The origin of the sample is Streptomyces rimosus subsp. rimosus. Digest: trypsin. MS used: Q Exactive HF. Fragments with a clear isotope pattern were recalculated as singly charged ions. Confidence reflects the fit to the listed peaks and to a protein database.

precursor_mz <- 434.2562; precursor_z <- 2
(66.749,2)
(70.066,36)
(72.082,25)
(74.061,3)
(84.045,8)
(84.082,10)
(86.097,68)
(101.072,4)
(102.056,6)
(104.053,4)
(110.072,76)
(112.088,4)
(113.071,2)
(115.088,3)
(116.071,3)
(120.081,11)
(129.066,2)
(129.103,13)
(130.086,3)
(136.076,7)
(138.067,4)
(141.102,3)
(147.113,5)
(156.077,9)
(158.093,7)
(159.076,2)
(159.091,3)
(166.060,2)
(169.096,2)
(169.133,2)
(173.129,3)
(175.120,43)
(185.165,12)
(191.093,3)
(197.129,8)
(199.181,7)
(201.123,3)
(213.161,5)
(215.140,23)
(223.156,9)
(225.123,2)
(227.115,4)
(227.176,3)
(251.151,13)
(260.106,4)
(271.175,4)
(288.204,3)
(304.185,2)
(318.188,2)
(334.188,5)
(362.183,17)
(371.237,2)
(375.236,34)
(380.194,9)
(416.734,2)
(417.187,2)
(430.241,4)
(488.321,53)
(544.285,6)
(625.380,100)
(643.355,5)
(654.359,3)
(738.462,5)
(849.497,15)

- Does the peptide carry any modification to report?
  No, none to report.

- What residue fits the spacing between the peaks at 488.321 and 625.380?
  With a residue mass of 137.059, histidine (H) matches the gap of 137.059.

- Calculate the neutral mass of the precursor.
  866.498 Da. Working: subtract the proton mass 1.00728 from the m/z, then multiply by 2.

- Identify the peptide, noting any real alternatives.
  ELHLSIR (confidence 99%)

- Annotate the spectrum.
  625.380 is y5, 110.072 is imm H, 86.097 is imm L/I, 488.321 is y4, 175.120 is y1, 375.236 is y3, 215.140 is a2, 362.183 is b3-H2O, 251.151 is int LH, 223.156 is int LH-CO, 380.194 is b3, 84.045 is imm E-H2O, 158.093 is y1-NH3, 102.056 is a1, 738.462 is y6, 112.088 is imm R-NH3, 271.175 is y2-NH3, 288.204 is y2, 173.129 is int LS-CO, 201.123 is int LS, 225.123 is b2-H2O, 304.185 is y5-H2O++